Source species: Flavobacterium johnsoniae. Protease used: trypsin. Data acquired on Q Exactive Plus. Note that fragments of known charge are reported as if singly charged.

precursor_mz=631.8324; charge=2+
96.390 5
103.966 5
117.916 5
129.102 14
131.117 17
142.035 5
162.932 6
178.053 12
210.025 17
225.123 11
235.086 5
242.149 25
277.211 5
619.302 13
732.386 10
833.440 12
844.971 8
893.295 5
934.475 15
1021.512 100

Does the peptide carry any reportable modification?
None to report.

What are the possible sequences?
LQSTTITDEVR [99%]

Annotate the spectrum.
225.123: b2-NH3, 242.149: b2, 619.302: y5, 732.386: y6, 833.440: y7, 934.475: y8, 1021.512: y9

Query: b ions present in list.
b2.

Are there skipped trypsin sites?
No missed sites.

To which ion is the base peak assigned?
Assignment for m/z 1021.512: y9, i.e. the last 9 residues (STTITDEVR), charge 1+.